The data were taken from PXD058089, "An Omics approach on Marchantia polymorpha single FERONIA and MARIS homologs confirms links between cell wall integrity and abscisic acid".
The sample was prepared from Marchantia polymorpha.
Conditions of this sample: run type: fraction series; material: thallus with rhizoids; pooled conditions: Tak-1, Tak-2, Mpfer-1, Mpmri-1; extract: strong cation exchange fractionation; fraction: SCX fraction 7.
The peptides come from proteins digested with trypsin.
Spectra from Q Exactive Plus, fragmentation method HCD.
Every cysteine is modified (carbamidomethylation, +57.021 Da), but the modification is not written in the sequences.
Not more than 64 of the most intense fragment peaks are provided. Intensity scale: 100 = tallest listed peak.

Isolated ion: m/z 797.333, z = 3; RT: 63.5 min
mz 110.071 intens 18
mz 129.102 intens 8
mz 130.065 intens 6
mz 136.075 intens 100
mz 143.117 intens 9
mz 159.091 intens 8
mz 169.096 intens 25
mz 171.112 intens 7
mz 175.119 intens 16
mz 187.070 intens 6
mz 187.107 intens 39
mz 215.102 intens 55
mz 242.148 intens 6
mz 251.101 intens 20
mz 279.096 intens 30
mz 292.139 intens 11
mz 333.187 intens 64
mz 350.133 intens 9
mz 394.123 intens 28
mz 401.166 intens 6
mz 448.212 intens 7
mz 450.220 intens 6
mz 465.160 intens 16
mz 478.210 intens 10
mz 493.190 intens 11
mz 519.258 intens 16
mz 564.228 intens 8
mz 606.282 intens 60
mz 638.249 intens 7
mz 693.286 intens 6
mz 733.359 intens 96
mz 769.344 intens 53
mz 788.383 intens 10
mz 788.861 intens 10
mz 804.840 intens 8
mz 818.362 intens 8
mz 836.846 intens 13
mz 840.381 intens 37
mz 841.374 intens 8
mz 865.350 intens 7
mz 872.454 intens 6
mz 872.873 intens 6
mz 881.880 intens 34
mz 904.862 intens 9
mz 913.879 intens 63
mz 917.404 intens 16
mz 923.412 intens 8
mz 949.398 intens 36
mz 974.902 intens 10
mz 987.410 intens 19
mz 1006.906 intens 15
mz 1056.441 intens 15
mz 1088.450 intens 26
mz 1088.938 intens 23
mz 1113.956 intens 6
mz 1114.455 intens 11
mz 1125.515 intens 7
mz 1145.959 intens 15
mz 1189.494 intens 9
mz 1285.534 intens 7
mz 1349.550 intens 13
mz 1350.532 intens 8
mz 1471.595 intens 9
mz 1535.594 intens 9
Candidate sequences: {"VDYDAPGHWCTTM(ox)AYSADGTR": "99%"}
Modifications: oxidation on M13; Formula: C101H144N28O36S2; Bond coverage: 18 of 20; Protein: CTLH domain-containing protein (AXG93_392s1340, A0A176WRY7); Location: 546-566; Taxon: Marchantia polymorpha; Precursor neutral mass: 2388.977 Da
Identified fragments: 136.075 Y immonium; 333.187 y3; 913.879 y16++; 606.282 y6; 215.102 b2; 769.344 y7; 187.107 a2; 840.381 y8; 949.398 y17++; 881.880 y16-CH4SO++; 279.096 int. DY; 394.123 int. DYD; 1088.450 y10; 169.096 int. AP; 251.101 int. YS; 987.410 y9; 110.071 H immonium; 917.404 y17-CH4SO++; 175.119 y1; 519.258 y5; 465.160 int. DYDA; 1006.906 y18++; 1145.959 y20++; 836.846 y14++; 1349.550 y12; 493.190 b4; 1114.455 y20-CH4SO++ 13C; 292.139 int. PGH; 350.133 int. YDA; 904.862 y16-H2O++; 1189.494 y11; 564.228 b5; 159.091 W immonium; 804.840 y14-CH4SO++; 923.412 y9-CH4SO; 448.212 y4; 1285.534 y12-CH4SO; 865.350 y15++; 638.249 int. PGHWC; 1125.515 y11-CH4SO; 1113.956 y20-CH4SO++; 693.286 b12-H2O++; 187.070 int. DA